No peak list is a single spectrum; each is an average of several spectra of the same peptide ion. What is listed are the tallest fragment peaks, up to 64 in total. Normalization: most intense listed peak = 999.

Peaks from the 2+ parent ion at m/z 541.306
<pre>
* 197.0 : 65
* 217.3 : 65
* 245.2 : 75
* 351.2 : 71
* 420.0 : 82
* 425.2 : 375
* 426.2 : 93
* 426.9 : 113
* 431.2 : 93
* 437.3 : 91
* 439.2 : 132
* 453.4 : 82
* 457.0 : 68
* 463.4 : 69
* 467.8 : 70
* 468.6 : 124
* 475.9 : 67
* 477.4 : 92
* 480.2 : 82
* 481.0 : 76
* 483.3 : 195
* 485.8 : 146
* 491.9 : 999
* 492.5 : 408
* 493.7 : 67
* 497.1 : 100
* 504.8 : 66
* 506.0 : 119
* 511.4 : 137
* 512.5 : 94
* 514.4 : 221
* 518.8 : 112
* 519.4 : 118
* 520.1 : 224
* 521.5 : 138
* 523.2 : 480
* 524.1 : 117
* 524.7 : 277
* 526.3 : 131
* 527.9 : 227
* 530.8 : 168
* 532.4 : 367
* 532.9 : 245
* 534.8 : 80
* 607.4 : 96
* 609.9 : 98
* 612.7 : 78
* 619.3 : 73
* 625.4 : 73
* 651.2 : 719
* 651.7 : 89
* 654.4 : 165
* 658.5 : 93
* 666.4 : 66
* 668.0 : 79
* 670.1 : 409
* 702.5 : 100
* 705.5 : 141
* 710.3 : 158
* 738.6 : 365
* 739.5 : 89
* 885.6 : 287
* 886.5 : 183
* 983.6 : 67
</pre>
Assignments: 425.2 y3; 651.2 y5; 738.6 y6; 885.6 y7; 491.9 y8++; 197.0 b2; 431.2 b4; 245.2 y2-NH3; 526.3 b5-H2O; 532.4 prec-H2O++; 426.2 y3 isotope; 739.5 y6 isotope; 886.5 y7 isotope
Sequence: VPFSLLYSR [0.99]
PTMs: none
Monoisotopic mass: 1080.5968 Da
Share of listed intensity explained: 36%
Bonds covered: 5 of 8
From protein: 1,3-beta-glucan synthase component bgs1 (bgs1, Q10287)
Residues: 1314-1322
Organism: Schizosaccharomyces pombe

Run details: The sample is from Schizosaccharomyces pombe. The technique used to fragment the peptides was CID. Expect fragment mass errors of up to 0.5 m/z.